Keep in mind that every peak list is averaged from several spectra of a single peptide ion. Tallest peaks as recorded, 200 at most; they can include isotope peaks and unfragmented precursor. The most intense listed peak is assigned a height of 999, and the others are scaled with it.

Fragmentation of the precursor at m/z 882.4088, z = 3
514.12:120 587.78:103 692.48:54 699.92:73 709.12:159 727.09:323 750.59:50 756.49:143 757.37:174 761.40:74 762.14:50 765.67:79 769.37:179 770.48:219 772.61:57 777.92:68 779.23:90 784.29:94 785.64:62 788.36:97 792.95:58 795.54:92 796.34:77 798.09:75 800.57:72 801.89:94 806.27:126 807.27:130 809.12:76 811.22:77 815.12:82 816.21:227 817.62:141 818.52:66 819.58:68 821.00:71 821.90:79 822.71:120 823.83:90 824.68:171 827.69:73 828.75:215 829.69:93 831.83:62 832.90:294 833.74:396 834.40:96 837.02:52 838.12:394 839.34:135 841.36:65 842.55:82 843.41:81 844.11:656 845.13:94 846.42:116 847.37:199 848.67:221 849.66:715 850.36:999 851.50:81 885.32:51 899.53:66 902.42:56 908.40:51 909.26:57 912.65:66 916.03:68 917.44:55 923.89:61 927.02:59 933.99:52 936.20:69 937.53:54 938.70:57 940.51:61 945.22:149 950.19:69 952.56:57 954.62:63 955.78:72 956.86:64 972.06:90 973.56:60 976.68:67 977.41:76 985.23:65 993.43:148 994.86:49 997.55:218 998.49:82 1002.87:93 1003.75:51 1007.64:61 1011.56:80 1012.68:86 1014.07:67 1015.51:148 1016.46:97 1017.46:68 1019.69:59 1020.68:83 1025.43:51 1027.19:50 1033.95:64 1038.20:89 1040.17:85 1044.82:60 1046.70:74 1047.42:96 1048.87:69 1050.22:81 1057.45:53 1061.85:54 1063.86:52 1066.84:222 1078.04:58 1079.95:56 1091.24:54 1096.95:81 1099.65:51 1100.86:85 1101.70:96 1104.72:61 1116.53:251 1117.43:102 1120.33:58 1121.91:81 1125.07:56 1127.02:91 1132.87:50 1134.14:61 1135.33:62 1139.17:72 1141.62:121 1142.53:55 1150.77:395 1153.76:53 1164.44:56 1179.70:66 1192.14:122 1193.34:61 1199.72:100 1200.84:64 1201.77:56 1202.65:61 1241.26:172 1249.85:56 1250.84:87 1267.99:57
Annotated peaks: y4 514.12, b12 2+ 709.12, y6 757.37, y7-H3PO4 788.36, b14 2+ 816.21, precursor-H3PO4 3+ 849.66, y8-H3PO4 917.44, b16 2+ 945.22, b17 2+ 1002.87, b9 1011.56, y8 1015.51, y8 iso1 1016.46, y17 2+ 1040.17, b18 2+ 1066.84, y9 1116.53, y9 iso1 1117.43, b20 2+ 1199.72
Likeliest peptide: ELPVKEESVFEELTEEDQS(ph)VTK (prob. 0.80); alternatively ELPVKEESVFEELTEEDQSVT(ph)K (prob. 0.15)

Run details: The sample was obtained from Plasmodium falciparum. Fragmented by CID. Expect fragment mass errors of up to 0.5 m/z.